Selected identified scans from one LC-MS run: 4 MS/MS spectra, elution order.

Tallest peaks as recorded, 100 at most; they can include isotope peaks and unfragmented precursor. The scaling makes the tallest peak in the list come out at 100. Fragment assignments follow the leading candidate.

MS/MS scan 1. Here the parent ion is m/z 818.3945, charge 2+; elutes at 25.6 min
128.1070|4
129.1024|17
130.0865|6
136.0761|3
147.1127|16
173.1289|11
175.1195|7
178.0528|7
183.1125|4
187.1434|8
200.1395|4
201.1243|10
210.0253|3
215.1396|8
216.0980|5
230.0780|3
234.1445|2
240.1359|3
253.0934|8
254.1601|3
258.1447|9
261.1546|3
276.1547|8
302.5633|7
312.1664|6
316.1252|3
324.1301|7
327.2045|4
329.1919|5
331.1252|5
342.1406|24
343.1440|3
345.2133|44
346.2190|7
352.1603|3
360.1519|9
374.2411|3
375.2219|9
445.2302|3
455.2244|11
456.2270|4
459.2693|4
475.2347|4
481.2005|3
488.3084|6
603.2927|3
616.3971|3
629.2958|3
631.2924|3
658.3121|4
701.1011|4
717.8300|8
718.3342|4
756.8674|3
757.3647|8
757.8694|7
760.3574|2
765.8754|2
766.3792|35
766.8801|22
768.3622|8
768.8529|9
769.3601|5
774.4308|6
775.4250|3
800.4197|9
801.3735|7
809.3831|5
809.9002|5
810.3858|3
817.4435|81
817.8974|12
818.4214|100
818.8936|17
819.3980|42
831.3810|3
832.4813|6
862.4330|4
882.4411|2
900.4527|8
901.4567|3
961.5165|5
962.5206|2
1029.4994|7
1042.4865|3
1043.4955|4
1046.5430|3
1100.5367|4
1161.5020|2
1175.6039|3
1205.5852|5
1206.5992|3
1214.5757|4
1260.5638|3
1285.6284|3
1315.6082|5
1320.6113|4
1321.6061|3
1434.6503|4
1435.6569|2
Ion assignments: 147.1127 (y1), 276.1547 (y2), 375.2219 (y3), 488.3084 (y4), 616.3971 (y5), 832.4813 (y7), 961.5165 (y8), 1205.5852 (y10), 603.2927 (y10++), 1320.6113 (y11), 1434.6503 (y12), 717.8300 (y12++), 768.3622 (y13++), 201.1243 (b2), 1260.5638 (b11), 129.1024 (y1-H2O), 130.0865 (y1-NH3), 258.1447 (y2-H2O), 183.1125 (b2-H2O), 173.1289 (a2), 809.3831 (p-NH3++), 331.1252 (int. TND), 718.3342 (y12++ isotope), 962.5206 (y8 isotope), 1321.6061 (y11 isotope), 1435.6569 (y12 isotope)
Peptide candidates:
  VTNDDEESEKIVEK with an M+1 precursor (confidence 0.99)
Monoisotopic mass: 1633.7683 Da
Intensity explained: 20%
Backbone bonds with an ion: 11 of 13
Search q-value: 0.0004
Order not shown by the fragments: D5-E6, S8-E9

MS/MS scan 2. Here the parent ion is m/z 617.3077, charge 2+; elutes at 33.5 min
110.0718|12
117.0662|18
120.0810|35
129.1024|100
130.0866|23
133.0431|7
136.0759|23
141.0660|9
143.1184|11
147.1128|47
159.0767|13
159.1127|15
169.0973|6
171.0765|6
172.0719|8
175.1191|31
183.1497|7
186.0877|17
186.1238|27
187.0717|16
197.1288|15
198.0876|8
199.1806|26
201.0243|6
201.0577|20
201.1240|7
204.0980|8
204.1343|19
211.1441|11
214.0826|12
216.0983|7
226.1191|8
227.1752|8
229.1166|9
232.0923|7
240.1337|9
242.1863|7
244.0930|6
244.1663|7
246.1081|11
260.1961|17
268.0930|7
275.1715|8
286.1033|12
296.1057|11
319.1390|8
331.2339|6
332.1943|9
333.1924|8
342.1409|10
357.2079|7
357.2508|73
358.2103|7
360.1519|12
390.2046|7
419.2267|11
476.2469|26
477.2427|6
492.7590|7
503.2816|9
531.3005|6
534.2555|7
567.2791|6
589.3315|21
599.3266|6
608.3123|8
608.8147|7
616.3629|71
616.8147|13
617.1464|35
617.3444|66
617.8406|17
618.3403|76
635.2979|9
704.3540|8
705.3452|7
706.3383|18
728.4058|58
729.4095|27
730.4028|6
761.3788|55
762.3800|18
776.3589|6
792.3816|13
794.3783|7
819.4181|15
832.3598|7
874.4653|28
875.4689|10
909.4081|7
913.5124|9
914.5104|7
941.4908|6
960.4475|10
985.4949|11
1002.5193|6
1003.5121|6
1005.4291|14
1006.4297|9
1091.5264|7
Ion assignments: 147.1128 (y1), 204.1343 (y2), 275.1715 (y3), 332.1943 (y4), 419.2267 (y5), 476.2469 (y6), 589.3315 (y7), 704.3540 (y8), 761.3788 (y9), 874.4653 (y10), 1002.5193 (y11), 232.0923 (b2), 360.1519 (b3), 129.1024 (y1-H2O), 130.0866 (y1-NH3), 186.1238 (y2-H2O), 985.4949 (y11-NH3), 492.7590 (y11-H2O++), 214.0826 (b2-H2O), 342.1409 (b3-H2O), 117.0662 (a1), 204.0980 (a2), 186.0877 (int. GAG), 198.0876 (int. SGA-H2O), 216.0983 (int. SGA), 762.3800 (y9 isotope), 875.4689 (y10 isotope)
Peptide candidates:
  (+57.02)-SSQLGDLGSGAGK (confidence 0.85)
Monoisotopic mass: 1232.5997 Da
Intensity explained: 33%
Backbone bonds with an ion: 11 of 12
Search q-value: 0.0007
Taxon: Tenebrio molitor
Order not shown by the fragments: S1-S2

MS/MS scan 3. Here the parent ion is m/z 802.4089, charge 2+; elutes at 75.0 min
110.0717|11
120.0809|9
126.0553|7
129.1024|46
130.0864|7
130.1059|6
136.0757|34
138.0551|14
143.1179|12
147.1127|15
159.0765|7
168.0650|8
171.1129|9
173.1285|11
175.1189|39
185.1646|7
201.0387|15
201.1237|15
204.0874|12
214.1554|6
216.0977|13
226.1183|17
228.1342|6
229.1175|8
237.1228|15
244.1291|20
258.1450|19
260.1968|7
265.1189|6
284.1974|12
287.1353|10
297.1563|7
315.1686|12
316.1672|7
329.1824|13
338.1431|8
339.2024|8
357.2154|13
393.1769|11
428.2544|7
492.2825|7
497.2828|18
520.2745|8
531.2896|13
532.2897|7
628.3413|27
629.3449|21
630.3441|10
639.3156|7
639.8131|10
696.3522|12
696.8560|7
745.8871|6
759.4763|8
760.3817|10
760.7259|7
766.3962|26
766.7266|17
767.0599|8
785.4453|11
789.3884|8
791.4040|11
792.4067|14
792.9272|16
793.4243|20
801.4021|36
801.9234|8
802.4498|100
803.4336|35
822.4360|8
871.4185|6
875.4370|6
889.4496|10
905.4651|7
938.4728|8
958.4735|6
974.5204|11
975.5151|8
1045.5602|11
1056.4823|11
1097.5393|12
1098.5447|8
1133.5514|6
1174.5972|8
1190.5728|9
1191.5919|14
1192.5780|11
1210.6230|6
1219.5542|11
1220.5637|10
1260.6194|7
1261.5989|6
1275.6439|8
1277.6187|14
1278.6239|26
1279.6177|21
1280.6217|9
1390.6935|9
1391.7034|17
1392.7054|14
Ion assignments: 147.1127 (y1), 260.1968 (y2), 974.5204 (y9), 1045.5602 (y10), 1174.5972 (y11), 1275.6439 (y12), 159.0765 (b2), 258.1450 (b3), 329.1824 (b4), 129.1024 (y1-H2O), 130.0864 (y1-NH3), 785.4453 (y7-NH3), 130.1059 (y1-H2O isotope), 975.5151 (y9 isotope)
Peptide candidates:
  TGVATEAGDTNVEVLK (confidence 0.85)
Monoisotopic mass: 1602.8101 Da
Intensity explained: 13%
Backbone bonds with an ion: 8 of 15
Order not shown by the fragments: T1-G2, G8-V14

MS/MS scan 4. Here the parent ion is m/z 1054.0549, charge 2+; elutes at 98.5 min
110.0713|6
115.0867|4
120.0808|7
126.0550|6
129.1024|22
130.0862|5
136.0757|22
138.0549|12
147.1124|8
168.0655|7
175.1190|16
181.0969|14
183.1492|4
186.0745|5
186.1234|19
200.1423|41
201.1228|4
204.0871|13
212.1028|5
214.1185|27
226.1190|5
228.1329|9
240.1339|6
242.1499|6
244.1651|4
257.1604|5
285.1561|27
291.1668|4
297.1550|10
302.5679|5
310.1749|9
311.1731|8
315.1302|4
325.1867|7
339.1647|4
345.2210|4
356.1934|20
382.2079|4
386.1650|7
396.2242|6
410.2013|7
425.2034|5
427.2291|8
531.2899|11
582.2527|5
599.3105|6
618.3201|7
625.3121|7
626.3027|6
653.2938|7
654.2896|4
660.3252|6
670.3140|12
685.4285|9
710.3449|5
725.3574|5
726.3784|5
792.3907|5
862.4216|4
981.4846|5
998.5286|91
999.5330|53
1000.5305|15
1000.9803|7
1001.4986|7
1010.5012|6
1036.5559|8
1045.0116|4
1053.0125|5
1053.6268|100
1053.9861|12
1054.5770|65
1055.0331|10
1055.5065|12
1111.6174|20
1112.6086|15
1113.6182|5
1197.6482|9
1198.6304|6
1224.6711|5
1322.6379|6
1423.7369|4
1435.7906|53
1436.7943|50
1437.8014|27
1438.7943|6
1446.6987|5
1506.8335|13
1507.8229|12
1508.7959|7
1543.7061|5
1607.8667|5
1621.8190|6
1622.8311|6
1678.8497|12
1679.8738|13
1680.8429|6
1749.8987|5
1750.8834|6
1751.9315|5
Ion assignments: 175.1190 (y1), 345.2210 (y3), 531.2899 (y5), 660.3252 (y6), 998.5286 (y9), 1111.6174 (y10), 1224.6711 (y11), 1435.7906 (y13), 1506.8335 (y14), 1678.8497 (y16), 1749.8987 (y17), 214.1185 (b2), 285.1561 (b3), 356.1934 (b4), 427.2291 (b5), 670.3140 (b8), 981.4846 (y9-NH3), 339.1647 (b4-NH3), 410.2013 (b5-NH3), 582.2527 (b7-NH3), 653.2938 (b8-NH3), 186.1234 (a2), 257.1604 (a3), 212.1028 (int. PN), 228.1329 (int. NL), 242.1499 (int. LQ), 315.1302 (int. QEG), 325.1867 (int. PNL), 396.2242 (int. APNL), 999.5330 (y9 isotope), 1000.5305 (y9 2nd isotope), 1436.7943 (y13 isotope), 1437.8014 (y13 2nd isotope), 1438.7943 (y13 3rd isotope)
Peptide candidates:
  NVAAAGDAPNLLPLQEGEAVR with an M+2 precursor (confidence 0.99)
Monoisotopic mass: 2104.0913 Da
Intensity explained: 46%
Backbone bonds with an ion: 13 of 20
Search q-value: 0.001
Taxon: Tenebrio molitor
Order not shown by the fragments: N1-V2, G6-D7, P9-N10, P13-Q15, G17-E18, A19-V20

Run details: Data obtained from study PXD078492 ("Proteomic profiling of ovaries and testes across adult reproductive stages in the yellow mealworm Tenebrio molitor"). The sample originates from Tenebrio molitor. The study profiles the proteomes of adult yellow mealworm gonads to follow reproductive ageing. Ovaries and testes were taken from one eclosion cohort at 1, 20 and 50 days after eclosion: newly emerged adults, peak oviposition and post-peak. Gonad proteins digested to peptides; EASY-nLC 1200 with C18 trap and 15 cm analytical column, 120-min gradient, Q Exactive HF, data-dependent acquisition. Sample details: material: ovary; time: 1 days post-eclosion. The protein sample was treated with trypsin for digestion. MS/MS on Q Exactive HF, fragmentation by HCD.